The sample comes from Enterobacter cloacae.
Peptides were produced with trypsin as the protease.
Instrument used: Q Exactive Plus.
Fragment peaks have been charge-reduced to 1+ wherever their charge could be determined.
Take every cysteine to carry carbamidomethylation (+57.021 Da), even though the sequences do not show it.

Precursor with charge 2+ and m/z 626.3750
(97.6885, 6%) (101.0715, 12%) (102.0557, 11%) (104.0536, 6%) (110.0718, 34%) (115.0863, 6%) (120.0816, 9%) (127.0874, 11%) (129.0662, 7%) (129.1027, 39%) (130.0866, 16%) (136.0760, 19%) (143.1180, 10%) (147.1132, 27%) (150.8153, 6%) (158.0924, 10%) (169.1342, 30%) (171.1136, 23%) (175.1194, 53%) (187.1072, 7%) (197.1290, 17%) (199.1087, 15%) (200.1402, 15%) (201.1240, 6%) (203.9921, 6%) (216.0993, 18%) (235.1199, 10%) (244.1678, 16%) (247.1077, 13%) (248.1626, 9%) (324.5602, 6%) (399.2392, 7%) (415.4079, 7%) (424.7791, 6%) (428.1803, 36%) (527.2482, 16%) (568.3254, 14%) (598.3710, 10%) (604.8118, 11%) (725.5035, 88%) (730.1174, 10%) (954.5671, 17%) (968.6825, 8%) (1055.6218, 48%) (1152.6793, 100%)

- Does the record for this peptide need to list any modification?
  No modifications to list.

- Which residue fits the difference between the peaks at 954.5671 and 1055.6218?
  Subtraction gives 101.0547, which matches the residue mass of threonine (T) (101.0477).

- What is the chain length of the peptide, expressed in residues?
  Number of residues: 11.

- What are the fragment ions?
  175.1194: y1+; 725.5035: y6+; 954.5671: y8+; 1055.6218: y9+; 1152.6793: y10+; 197.1290: b2+; 527.2482: b5+; 158.0924: y1-NH3+; 568.3254: y10-NH3++; 169.1342: a2+; 171.1136: PT-CO internal; 199.1087: PT internal; 216.0993: TN internal; 428.1803: PTND internal

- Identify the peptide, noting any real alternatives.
  VPTNDPVILKR [0.98]

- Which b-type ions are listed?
  b2 and b5.

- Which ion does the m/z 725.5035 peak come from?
  The peak at m/z 725.5035 belongs to y6+, i.e. the last 6 residues (PVILKR), charge 1+.

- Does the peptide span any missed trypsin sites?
  1, located after K10.

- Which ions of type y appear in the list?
  y1, y6, y8, y9 and y10.